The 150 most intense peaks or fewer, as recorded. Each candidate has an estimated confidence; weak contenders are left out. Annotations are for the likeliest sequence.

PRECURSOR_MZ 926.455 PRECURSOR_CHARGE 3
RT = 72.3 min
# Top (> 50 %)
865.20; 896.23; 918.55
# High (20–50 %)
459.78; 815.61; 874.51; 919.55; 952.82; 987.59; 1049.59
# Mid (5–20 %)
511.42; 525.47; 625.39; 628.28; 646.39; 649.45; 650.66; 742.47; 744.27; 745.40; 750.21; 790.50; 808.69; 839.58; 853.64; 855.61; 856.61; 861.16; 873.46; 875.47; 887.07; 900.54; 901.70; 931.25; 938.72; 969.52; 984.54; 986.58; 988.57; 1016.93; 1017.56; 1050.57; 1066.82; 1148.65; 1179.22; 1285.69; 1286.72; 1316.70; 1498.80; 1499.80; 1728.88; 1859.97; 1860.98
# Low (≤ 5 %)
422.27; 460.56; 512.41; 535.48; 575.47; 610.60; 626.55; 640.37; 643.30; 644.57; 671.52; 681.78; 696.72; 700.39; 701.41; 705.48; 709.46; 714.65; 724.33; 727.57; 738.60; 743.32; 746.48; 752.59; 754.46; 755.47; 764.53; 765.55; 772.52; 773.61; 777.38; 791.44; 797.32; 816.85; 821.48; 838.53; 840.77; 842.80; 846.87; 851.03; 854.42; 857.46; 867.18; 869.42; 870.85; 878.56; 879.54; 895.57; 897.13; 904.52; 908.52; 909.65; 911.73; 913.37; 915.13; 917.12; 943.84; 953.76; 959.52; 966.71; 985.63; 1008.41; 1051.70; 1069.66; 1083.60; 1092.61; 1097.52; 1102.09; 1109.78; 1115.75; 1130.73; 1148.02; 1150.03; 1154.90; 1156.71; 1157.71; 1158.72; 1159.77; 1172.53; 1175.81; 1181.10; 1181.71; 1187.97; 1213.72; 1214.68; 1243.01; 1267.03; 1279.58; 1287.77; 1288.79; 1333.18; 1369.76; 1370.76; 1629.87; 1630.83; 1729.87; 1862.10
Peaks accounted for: 422.27 (y(3)) | 459.78 (y(8) 2+) | 535.48 (y(4)) | 646.39 (b(7)) | 649.45 (y(5)) | 745.40 (b(8)) | 750.21 (b(15) 2+) | 754.46 (y(13) 2+) | 764.53 (y(6)) | 765.55 (y(6) isotope) | 815.61 (b(16) 2+) | 821.48 (y(7)) | 865.20 (b(17) 2+) | 874.51 (b(9)) | 875.47 (b(9) isotope) | 896.23 (y(16) 2+) | 900.54 (y(8)-H2O) | 918.55 (y(8)) | 919.55 (y(8) isotope) | 952.82 (y(17) 2+) | 969.52 (b(10)-H2O) | 987.59 (b(10)) | 988.57 (b(10) isotope) | 1049.59 (y(9)) | 1050.57 (y(9) isotope) | 1066.82 (y(19) 2+) | 1102.09 (y(20) 2+) | 1148.65 (y(10)) | 1213.72 (b(12)) | 1369.76 (b(14)) | 1370.76 (b(14) isotope) | 1498.80 (b(15)) | 1499.80 (b(15) isotope) | 1629.87 (b(16)) | 1630.83 (b(16) isotope) | 1728.88 (b(17)) | 1729.87 (b(17) isotope) | 1859.97 (b(18)) | 1860.98 (b(18) isotope)
Putative peptide: TTDVTGAVELPEGVEMVMPGDNIQFK (confidence 99%)
Modifications: none; Chemical formula: C120H193N29O42S2; Monoisotopic mass: 2776.3299 Da; Matched intensity: 56%; Backbone bonds with an ion: 17 of 25; Protein match: Elongation factor Tu (tuf, A0A1E7YQP0); Measured neutral mass: 2776.343 Da; Residues whose order the peaks leave open: T1-G6, P11-E12, Q24-K26

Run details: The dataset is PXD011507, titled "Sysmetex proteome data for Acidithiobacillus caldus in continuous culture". Sample species: Acidithiobacillus caldus. Recorded for this sample: strain: DSM 8584; genome: GCF_000175575.2; setting: axenic continuous culture, 38 °C; medium: Mackintosh basal salt medium with 5 mM potassium tetrathionate, pH 2.0. Protease: trypsin. Spectra were recorded on LTQ Orbitrap Elite using CID fragmentation. The fragment scans are low resolution (about ±0.5 m/z).